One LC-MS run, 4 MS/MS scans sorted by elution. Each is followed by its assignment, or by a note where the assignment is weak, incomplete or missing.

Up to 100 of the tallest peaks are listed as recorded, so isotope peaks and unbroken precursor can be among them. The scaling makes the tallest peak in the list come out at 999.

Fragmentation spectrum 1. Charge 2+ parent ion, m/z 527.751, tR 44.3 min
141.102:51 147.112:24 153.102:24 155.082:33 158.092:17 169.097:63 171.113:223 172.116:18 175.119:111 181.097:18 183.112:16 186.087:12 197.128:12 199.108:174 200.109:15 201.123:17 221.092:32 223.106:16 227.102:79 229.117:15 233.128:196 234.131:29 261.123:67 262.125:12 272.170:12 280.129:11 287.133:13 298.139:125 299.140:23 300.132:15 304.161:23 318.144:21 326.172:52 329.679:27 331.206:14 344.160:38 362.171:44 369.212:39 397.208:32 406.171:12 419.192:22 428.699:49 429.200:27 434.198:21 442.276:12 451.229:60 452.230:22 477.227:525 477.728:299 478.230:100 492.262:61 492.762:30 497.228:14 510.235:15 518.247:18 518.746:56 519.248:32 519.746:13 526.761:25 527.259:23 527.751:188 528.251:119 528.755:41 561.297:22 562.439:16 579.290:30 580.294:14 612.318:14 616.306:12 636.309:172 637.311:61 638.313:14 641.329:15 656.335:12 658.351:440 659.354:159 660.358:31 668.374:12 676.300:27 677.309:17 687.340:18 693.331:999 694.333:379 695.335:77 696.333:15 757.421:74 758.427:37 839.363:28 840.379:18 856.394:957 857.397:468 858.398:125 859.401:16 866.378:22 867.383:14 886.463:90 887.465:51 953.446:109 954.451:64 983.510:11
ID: TPYGGQFER
Match probability: 99%
Modifications: none
Chemical formula: C47H67N13O15
Peak assignments: 693.331: y6; 856.394: y7; 477.227: y8(2+); 857.397: y7 iso1; 694.333: y6 iso1; 477.728: y8(2+) iso1; 171.113: a2; 233.128: int. PY-CO; 527.751: prec(2+); 199.108: b2; 636.309: y5; 858.398: y7 iso2; 528.251: prec(2+) iso1; 175.119: y1; 953.446: y8; 478.230: y8(2+) iso2; 695.335: y6 iso2; 261.123: int. PY; 954.451: y8 iso1; 637.311: y5 iso1; 451.229: y3; 518.746: prec-H2O(2+); 428.699: y7(2+); 362.171: b3; 528.755: prec(2+) iso2; 344.160: b3-H2O; 519.248: prec-H2O(2+) iso1; 221.092: int. YG; 579.290: y4; 234.131: int. PY-CO iso1; 839.363: y7-NH3; 676.300: y6-NH3; 429.200: y7(2+) iso1; 304.161: y2; 419.192: b4; 452.230: y3 iso1; 318.144: int. PYG; 434.198: y3-NH3; 172.116: a2 iso1; 181.097: b2-H2O; 677.309: y6-NH3 iso1; 158.092: y1-NH3; 859.401: y7 iso3; 200.109: b2 iso1; 696.333: y6 iso3; 580.294: y4 iso1; 638.313: y5 iso2; 287.133: y2-NH3; 519.746: prec-H2O(2+) iso2; 262.125: int. PY iso1; 406.171: int. YGGQ; 186.087: int. GQ

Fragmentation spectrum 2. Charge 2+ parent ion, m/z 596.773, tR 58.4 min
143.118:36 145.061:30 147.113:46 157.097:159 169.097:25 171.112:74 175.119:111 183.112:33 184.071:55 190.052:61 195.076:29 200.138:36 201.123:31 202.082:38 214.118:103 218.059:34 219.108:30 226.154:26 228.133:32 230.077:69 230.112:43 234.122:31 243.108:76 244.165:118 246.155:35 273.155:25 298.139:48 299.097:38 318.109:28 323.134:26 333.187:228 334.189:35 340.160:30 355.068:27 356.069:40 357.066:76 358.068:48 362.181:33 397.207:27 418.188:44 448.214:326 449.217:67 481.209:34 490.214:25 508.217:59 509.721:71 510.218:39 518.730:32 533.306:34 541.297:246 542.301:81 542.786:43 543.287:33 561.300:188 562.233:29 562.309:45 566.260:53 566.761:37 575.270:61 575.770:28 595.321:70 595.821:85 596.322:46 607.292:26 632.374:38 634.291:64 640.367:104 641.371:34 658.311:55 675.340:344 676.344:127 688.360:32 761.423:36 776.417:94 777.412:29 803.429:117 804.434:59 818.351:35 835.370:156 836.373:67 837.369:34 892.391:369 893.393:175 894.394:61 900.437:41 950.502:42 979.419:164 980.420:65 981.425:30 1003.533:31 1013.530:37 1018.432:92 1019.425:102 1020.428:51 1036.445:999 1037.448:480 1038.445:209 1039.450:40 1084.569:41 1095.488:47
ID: (+43.01)-IGSGC(+57.02)NLDSAR
Match probability: 99%
Modifications: carbamylation on the N-terminus and carbamidomethylation on C5
Chemical formula: C45H77N17O19S
Peak assignments: 1036.445: y10; 1037.448: y10 iso1; 892.391: y8; 675.340: y6; 448.214: y4; 333.187: y3; 1038.445: y10 iso2; 561.300: y5; 893.393: y8 iso1; 979.419: y9; 157.097: b1; 835.370: y7; 676.344: y6 iso1; 175.119: y1; 214.118: b2; 1019.425: y10-NH3; 1018.432: b10; 509.721: y10-H2O(2+); 449.217: y4 iso1; 836.373: y7 iso1; 980.420: y9 iso1; 894.394: y8 iso2; 184.071: int. GSG-H2O; 658.311: y6-NH3; 1020.428: y10-NH3 iso1; 418.188: y7(2+); 1039.450: y10 iso3; 510.218: y10-H2O(2+) iso1; 202.082: int. GSG; 200.138: int. NL-CO; 818.351: y7-NH3; 334.189: y3 iso1; 246.155: y2; 218.059: int. GC(+57.02); 481.209: y9-H2O(2+); 518.730: y10(2+); 228.133: int. NL; 981.425: y9 iso2; 340.160: b4-H2O; 145.061: int. GS; 490.214: y9(2+); 273.155: a3

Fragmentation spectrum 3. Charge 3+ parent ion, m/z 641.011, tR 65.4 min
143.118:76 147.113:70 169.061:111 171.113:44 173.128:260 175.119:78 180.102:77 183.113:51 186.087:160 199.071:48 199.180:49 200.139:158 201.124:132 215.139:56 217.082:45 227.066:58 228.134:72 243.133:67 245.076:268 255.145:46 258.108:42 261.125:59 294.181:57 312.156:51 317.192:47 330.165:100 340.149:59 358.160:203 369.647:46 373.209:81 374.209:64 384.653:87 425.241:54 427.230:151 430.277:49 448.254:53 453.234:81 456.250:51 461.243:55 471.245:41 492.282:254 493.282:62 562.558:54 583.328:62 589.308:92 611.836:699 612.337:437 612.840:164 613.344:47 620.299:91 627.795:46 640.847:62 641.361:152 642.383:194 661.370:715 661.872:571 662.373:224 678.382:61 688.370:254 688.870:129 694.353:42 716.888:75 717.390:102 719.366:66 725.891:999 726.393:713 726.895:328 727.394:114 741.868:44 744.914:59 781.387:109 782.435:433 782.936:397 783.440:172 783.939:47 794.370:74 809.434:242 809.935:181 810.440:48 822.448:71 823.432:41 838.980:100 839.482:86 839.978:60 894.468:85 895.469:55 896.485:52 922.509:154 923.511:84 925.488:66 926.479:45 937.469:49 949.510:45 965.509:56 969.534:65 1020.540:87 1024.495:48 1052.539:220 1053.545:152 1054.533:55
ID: EDLLEVGSRPGPASQLPR
Match probability: 99%
Modifications: none
Chemical formula: C82H137N25O28
Peak assignments: 725.891: y14(2+); 661.370: y13(2+); 726.393: y14(2+) iso1; 611.836: y12(2+); 661.872: y13(2+) iso1; 612.337: y12(2+) iso1; 782.435: y15(2+); 782.936: y15(2+) iso1; 726.895: y14(2+) iso2; 245.076: b2; 662.373: y13(2+) iso2; 358.160: b3; 783.440: y15(2+) iso2; 612.840: y12(2+) iso2; 922.509: y9; 727.394: y14(2+) iso3; 717.390: y14-H2O(2+) iso1; 838.980: y16(2+); 330.165: a3; 839.482: y16(2+) iso1; 923.511: y9 iso1; 453.234: b4-H2O; 175.119: y1; 716.888: y14-H2O(2+); 243.133: int. LE; 583.328: y11(2+); 839.978: y16(2+) iso2; 340.149: b3-H2O; 227.066: b2-H2O; 215.139: int. LE-CO; 896.485: y17(2+); 783.939: y15(2+) iso3; 613.344: y12(2+) iso3; 255.145: y2-NH3; 217.082: a2; 471.245: b4

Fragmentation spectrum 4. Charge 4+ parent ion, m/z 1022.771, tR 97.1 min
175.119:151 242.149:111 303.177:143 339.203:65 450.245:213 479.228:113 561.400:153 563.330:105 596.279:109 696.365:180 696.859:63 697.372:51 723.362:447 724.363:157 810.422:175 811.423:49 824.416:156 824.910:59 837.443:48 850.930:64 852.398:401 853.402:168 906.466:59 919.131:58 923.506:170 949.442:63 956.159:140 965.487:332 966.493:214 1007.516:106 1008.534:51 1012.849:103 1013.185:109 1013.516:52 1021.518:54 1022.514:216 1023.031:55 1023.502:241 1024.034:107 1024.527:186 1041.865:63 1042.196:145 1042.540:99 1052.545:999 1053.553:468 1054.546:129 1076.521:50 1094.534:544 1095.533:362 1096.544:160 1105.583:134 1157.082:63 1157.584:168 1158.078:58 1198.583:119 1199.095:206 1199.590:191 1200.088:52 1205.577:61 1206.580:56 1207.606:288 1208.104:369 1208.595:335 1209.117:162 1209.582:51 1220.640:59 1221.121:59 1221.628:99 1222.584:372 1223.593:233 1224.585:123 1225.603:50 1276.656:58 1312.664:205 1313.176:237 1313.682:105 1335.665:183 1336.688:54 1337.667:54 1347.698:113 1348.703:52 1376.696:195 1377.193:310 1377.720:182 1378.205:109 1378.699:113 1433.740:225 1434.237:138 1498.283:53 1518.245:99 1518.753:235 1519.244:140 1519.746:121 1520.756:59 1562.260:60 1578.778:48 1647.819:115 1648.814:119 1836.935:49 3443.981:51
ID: SRPQGAVGGLEPGNAQQPNVHAFTPLQLQELEC(+57.02)IFQR isolated at M+1
Match probability: 75%
Could also be: SRPQGAVGGLEPGNAQQPNVHAFTPLQ(+0.98)LQELEC(+57.02)IFQR (prob. 15%)
Peak assignments (best match): 1052.545: b11; 1094.534: y8; 1053.553: b11 iso1; 723.362: y5; 852.398: y6; 1222.584: y9; 1208.104: b24(2+) iso1; 1095.533: y8 iso1; 965.487: y7; 1377.193: b27(2+) iso1; 1207.606: b24(2+); 1313.176: b26(2+) iso1; 1518.753: y26(2+) iso1; 1223.593: y9 iso1; 1022.514: prec(4+); 966.493: y7 iso1; 450.245: y3; 1199.095: b24-NH3(2+); 1312.664: b26(2+); 1376.696: b27(2+); 1199.590: b24-NH3(2+) iso1; 1335.665: y10; 696.365: b15(2+); 810.422: b9; 923.506: b10; 853.402: y6 iso1; 1157.584: b23(2+) iso1; 1096.544: y8 iso2; 724.363: y5 iso1; 824.416: b17(2+); 175.119: y1; 303.177: y2; 1519.244: y26(2+) iso2; 1519.746: y26(2+) iso3; 1648.814: b17 iso1; 1198.583: b24-H2O(2+); 1647.819: b17; 242.149: int. LQ; 596.279: int. PGNAQQ; 1313.682: b26(2+) iso2; 563.330: y4; 1518.245: y26(2+); 339.203: int. PLQ; 1157.082: b23(2+); 1205.577: y9-NH3; 1220.640: y20(2+); 906.466: b10-NH3; 1158.078: b23(2+) iso2; 1206.580: y9-NH3 iso1; 1200.088: b24-NH3(2+) iso2; 1076.521: y8-H2O; 811.423: b9 iso1; 837.443: y13(2+)

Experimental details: Organism: Homo sapiens. Conditions of this sample: strain: NB4; material: cells; medium: RPMI-1640; method: label-free nanoLC-MS/MS, Q Exactive, Top10 HCD. Ions fragmented via HCD.